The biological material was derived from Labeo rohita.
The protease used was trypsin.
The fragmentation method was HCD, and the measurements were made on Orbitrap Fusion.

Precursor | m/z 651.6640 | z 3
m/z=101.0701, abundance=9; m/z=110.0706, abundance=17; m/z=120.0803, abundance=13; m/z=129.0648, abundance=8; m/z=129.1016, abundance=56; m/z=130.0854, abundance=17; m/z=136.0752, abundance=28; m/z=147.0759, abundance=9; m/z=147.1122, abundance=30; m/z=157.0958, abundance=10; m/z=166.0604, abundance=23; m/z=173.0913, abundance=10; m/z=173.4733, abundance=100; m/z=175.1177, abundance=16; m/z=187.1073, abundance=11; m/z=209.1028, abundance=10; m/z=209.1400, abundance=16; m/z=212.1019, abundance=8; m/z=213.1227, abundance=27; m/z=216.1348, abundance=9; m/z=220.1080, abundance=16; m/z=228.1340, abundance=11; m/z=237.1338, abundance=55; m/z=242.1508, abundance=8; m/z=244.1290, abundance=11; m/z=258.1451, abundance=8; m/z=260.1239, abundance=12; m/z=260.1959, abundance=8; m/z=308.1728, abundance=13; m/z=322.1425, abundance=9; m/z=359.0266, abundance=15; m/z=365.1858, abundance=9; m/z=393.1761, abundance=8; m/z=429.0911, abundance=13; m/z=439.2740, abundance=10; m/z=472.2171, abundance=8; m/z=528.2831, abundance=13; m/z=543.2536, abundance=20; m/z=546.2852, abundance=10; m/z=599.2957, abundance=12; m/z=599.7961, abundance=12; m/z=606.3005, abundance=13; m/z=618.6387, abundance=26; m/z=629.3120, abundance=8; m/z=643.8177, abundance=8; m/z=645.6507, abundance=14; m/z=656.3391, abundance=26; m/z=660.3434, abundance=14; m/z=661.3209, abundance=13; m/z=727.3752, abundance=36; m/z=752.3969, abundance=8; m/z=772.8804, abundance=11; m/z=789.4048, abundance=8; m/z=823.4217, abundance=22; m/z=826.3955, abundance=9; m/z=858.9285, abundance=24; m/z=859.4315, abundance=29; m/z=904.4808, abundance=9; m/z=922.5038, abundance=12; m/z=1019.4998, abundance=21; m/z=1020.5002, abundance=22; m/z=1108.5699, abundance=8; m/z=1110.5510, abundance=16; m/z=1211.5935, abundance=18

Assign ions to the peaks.
imm H = 110.0706; imm F = 120.0803; y1-H2O = 129.1016; y1-NH3 = 130.0854; imm Y = 136.0752; y1 = 147.1122; a2 = 209.1400; y4++ = 216.1348; b2 = 237.1338; y2 = 260.1959; b3 = 308.1728; int TGY = 322.1425; int ATGY = 393.1761; y5-H2O = 528.2831; y5 = 546.2852; y11++ = 606.3005; y17+++ = 618.6387; b6 = 629.3120; precursor-H2O+++ = 645.6507; y6 = 661.3209; y14++ = 772.8804; y7 = 789.4048; y15++ = 823.4217; y16++ = 858.9285; y16++ 13C = 859.4315; y10 = 1110.5510; y11 = 1211.5935

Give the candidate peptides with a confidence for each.
VHATGYITSSFKDDGNLK (prob. 99%)